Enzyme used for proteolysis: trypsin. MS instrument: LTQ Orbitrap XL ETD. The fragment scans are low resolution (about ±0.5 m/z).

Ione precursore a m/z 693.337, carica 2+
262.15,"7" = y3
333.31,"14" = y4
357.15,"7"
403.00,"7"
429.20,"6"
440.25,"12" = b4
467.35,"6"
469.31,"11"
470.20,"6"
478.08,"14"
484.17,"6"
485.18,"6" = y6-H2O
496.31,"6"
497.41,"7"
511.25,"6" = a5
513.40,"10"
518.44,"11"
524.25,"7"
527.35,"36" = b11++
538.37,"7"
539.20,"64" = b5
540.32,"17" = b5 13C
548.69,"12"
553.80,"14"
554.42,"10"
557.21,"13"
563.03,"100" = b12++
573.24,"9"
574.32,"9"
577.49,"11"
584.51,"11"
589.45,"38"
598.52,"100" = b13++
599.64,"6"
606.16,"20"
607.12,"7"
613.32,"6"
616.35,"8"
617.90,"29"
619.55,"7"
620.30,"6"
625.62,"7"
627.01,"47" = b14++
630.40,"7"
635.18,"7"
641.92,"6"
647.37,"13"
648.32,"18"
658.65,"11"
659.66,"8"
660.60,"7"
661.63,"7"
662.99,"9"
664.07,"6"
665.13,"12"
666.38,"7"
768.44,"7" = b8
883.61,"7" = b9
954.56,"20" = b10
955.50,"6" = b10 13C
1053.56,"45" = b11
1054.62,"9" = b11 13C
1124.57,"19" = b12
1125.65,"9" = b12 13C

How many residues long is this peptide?
Its length is 15 residues.

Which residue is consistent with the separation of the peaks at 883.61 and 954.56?
gap=70.95; residue=alanine (A); residue mass=71.04

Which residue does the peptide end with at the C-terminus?
D, that is, aspartate.

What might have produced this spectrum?
RPADVGTADAVAAGD
Confidence in the match: 0.99

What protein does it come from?
Uncharacterized protein (TCDM_00466, V5BS76), residues 408 to 422.

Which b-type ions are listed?
b4, b5, b8, b9, b10, b11, b12, b13 and b14.